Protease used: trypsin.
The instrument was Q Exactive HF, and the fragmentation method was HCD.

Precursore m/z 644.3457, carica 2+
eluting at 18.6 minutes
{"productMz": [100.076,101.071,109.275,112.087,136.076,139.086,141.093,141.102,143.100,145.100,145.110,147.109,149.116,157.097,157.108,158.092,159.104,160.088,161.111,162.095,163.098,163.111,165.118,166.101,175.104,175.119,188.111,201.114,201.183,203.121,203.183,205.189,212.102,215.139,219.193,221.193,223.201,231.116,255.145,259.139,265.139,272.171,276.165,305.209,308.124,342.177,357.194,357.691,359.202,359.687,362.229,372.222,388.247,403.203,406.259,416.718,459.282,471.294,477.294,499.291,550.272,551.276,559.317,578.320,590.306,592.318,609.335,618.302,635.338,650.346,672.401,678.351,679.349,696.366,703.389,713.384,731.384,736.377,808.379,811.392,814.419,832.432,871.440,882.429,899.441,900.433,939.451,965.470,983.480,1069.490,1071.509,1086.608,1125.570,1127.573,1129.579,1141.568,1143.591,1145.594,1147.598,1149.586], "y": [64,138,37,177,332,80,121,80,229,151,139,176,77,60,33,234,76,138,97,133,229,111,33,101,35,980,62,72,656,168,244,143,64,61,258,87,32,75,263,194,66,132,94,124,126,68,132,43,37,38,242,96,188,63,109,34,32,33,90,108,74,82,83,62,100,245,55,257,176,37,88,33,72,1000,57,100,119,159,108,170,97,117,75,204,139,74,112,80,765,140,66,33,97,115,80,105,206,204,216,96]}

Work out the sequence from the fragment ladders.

For precursor m/z 644.3457 and charge 2+: neutral mass 1286.677 Da.

For the y series, read from the C-terminus and start from water plus a proton (19.018):
y1 175.119: +156.101 = R
y2 276.165: +101.046 = T
y ion 609.335: +333.170 = a gap that this step does not resolve
y ion 696.366: +87.031 = S
y ion 811.392: +115.026 = D
y ion 882.429: +71.037 = A
Delta mass, final y ion to intact peptide (MH+): 405.26 = T with the terminal +304.21

b ladder, starting at 1.007 for a proton, read from the N-terminus:
b1 406.259: +405.252 = T with the terminal +304.21
b2 477.294: +71.035 = A
b3 592.318: +115.024 = D
b4 679.349: +87.031 = S
b5 736.377: +57.028 = G
b6 899.441: +163.064 = Y
Spacing between the final b ion and MH+ minus water: 370.23 = a gap that this step does not resolve

Joining the ladders at b 899.441 and y 276.165: 113.09 = L/I

matched_peptide = (+304.21)-TADSGYLTR; calculated_mass = 1286.677 Da. Caveat: nothing in these steps tells L from I.

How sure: 99%
Peak identities: 696.366 (y6+), 175.119 (y1+), 136.076 (imm Y), 592.318 (b3+), 158.092 (y1-NH3+), 882.429 (y8+), 259.139 (y2-NH3+), 112.087 (imm R-NH3), 635.338 (p-H2O++), 811.392 (y7+), 736.377 (b5+), 899.441 (b6+), 308.124 (int(SGY)), 305.209 (intact tag), 406.259 (b1+), 372.222 (y3-NH3+), 276.165 (y2+), 477.294 (b2+), 871.440 (a6+), 679.349 (b4+), 609.335 (y5+), 678.351 (y6-H2O+), 157.108 (y1-H2O+), 459.282 (b2-H2O+)